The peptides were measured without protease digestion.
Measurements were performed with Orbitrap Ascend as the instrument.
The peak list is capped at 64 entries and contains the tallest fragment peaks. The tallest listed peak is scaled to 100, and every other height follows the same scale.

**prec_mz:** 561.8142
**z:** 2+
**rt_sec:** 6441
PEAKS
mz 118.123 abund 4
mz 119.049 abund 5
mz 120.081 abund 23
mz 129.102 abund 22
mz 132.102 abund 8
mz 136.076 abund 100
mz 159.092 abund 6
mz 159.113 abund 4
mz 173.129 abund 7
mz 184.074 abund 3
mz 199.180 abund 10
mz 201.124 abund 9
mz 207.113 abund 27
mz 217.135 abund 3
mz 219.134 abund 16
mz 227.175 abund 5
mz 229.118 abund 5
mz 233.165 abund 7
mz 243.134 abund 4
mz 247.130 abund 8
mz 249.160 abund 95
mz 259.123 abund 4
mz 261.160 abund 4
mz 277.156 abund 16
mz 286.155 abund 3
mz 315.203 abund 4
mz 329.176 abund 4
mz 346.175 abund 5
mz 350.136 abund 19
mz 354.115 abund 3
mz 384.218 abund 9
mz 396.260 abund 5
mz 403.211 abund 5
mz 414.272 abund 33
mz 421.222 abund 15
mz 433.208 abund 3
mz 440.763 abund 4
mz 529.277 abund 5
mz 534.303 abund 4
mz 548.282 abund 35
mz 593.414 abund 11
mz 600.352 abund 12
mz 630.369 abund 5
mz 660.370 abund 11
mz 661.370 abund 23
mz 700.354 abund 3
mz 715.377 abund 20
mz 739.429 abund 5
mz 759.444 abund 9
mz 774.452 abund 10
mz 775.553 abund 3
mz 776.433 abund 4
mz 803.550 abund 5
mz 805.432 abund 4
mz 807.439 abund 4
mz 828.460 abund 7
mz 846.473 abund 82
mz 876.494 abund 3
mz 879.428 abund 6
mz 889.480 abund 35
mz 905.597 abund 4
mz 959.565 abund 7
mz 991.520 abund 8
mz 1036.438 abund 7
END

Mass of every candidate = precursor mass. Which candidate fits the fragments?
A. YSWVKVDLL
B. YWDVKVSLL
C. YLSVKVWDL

Choose C, YLSVKVWDL. b and y ions matched: 3 for A, 3 for B and 10 for C.

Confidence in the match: 99%
Ion assignments: {"y1": 132.102, "Imm-Y": 136.076, "Imm-W": 159.092, "int. LS-CO": 173.129, "int. LS": 201.124, "y2-H2O": 229.118, "y2": 247.130, "a2": 249.160, "b2": 277.156, "int. VW": 286.155, "int. SVK": 315.203, "b3-H2O": 346.175, "int. SVKV": 414.272, "y3": 433.208, "int. KVWD": 529.277, "y5": 660.370, "y6": 759.444, "y7-H2O": 828.460, "y7": 846.473, "b7": 876.494, "y8": 959.565, "b8": 991.520}